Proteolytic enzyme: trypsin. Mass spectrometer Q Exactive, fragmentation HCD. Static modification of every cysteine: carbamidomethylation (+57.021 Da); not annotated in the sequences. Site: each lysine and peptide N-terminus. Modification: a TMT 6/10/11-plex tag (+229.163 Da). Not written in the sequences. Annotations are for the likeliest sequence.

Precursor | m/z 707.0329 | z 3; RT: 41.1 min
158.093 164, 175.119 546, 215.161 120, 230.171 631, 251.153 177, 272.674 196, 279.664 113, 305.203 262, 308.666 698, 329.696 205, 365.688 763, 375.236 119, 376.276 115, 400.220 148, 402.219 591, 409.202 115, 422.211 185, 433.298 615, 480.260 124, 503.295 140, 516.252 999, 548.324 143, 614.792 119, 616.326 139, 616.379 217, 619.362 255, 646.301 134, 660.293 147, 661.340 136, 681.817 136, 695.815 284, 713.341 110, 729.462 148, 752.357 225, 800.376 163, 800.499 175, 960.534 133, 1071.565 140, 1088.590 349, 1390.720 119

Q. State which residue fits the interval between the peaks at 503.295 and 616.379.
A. gap=113.084; residue=leucine or isoleucine (L/I); residue mass=113.084

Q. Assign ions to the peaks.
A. 175.119 = y1 +R, 375.236 = y3 +SI, 503.295 = y4 +Q, 616.379 = y5 +I, 729.462 = y6 +L, 800.499 = y7 +A, 960.534 = y8 +C, 1088.590 = y9 +Q, 402.219 = b2 +GN[Deamidated], 279.664 = b3 2+ +R, 365.688 = b5 2+ +GD, 409.202 = b6 2+ +S, 516.252 = b8 2+ +VD, 660.293 = b10 2+ +QC, 695.815 = b11 2+ +A, 752.357 = b12 2+ +L, 158.093 = y1-NH3, 1071.565 = y9-NH3, 713.341 = b5-NH3, 800.376 = b6-NH3, 230.171 = tag ion

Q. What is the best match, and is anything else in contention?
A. GN[Deamidated]RGDSVDQCALIQSIR
Reliability: 0.98

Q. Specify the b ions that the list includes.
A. b2, b3, b5, b6, b8, b10, b11 and b12.

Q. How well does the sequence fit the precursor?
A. The expected m/z is 707.0303, making the error +3.7 ppm.